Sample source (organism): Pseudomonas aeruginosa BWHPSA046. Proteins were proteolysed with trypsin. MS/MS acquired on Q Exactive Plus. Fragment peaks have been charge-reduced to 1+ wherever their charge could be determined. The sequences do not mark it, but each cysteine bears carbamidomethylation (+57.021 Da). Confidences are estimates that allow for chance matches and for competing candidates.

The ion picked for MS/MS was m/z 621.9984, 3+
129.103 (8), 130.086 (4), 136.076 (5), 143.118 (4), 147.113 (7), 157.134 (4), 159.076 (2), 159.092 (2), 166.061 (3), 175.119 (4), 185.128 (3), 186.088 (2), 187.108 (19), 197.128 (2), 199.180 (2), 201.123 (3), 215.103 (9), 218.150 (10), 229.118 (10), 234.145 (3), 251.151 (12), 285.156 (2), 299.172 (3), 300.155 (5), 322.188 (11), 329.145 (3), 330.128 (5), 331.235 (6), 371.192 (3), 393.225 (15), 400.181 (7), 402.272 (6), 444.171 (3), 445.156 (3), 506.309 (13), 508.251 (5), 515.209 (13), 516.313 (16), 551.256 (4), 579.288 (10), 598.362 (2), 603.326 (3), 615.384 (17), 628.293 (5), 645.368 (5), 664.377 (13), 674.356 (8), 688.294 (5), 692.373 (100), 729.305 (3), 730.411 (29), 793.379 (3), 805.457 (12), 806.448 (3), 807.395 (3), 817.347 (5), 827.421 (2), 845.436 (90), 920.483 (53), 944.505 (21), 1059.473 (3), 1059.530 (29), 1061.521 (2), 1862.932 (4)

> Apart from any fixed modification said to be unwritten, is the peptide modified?
No, nothing to report.

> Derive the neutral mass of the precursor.
Using (m/z − 1.00728) × 3, the mass is 1862.973 Da.

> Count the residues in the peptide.
18 residues.

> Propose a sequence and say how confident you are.
- IHAALDALDVDDVNALAK 99%

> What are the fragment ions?
y1-H2O at 129.103, y1-NH3 at 130.086, y1 at 147.113, internal-AL-CO at 157.134, internal-AL at 185.128, internal-NA at 186.088, internal-DV-CO at 187.108, y2-NH3 at 201.123, internal-DV at 215.103, y2 at 218.150, internal-LD at 229.118, b2 at 251.151, internal-VNA at 285.156, internal-NAL at 299.172, internal-ALD at 300.155, b3 at 322.188, internal-DVN at 329.145, internal-DVD at 330.128, y3 at 331.235, internal-AALD at 371.192, b4 at 393.225, internal-DVNA at 400.181, y4 at 402.272, internal-DDVN at 444.171, internal-DVDD at 445.156, b5 at 506.309, y5 at 516.313, b6-H2O at 603.326, y6 at 615.384, a7 at 664.377, b7-H2O at 674.356, b7 at 692.373, y7 at 730.411, b8 at 805.457, y8-H2O at 827.421, y8 at 845.436, b9 at 920.483, y9 at 944.505, y10 at 1059.530

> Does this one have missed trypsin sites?
Zero missed sites.

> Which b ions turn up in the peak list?
b2, b3, b4, b5, b7, b8 and b9.

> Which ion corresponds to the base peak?
That peak, m/z 692.373, is b7: the first 7 residues (IHAALDA), charge 1+.

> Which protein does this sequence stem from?
Phosphoenolpyruvate synthase (ppsA, Q02KR1), residues 64 to 81.